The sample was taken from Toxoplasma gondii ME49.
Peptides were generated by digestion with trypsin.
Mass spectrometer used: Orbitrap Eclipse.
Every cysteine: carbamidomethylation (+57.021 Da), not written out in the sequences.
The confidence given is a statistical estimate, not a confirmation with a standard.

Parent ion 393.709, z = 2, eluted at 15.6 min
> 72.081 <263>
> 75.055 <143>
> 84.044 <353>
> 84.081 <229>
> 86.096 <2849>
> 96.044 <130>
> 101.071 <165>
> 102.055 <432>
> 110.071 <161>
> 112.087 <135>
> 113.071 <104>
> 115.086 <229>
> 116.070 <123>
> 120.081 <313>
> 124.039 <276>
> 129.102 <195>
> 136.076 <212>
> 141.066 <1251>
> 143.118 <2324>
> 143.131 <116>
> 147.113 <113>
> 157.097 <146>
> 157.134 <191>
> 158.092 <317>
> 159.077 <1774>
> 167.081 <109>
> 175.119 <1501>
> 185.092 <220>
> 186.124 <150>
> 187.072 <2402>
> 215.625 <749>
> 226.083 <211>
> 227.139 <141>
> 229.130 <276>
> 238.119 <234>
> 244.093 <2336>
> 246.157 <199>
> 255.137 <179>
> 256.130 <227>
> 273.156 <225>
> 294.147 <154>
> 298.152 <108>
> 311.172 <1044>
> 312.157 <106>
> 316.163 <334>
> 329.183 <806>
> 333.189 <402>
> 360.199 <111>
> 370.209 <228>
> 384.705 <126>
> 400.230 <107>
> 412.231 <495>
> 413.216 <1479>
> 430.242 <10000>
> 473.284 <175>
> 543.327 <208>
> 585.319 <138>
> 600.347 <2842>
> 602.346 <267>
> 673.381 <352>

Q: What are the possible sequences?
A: GEGIPSAR
How sure: 99%
Alternatives: n/a

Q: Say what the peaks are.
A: {"y1": 175.119, "y2": 246.157, "y3": 333.189, "y4": 430.242, "y4++": 215.625, "y5": 543.327, "y6": 600.347, "b2": 187.072, "b3": 244.093, "y1-NH3": 158.092, "y2-NH3": 229.130, "y3-NH3": 316.163, "y4-H2O": 412.231, "y4-NH3": 413.216, "b3-H2O": 226.083, "a2": 159.077, "precursor-H2O++": 384.705, "int(PS-CO)": 157.097, "int(PS-H2O)": 167.081, "int(PS)": 185.092, "int(PSA-H2O)": 238.119, "int(PSA)": 256.130, "imm E-H2O": 84.044, "imm L/I": 86.096, "imm E": 102.055, "imm R-NH3": 112.087}

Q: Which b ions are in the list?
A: b2 and b3.

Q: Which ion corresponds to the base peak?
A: m/z 430.242 is identified as y4, representing the last 4 residues (PSAR), charge 1+.

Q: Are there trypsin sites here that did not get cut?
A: The peptide contains none.

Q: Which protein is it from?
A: Kinesin heavy chain, putative (TGME49_273560, A0A125YU28), residues 1081 to 1088.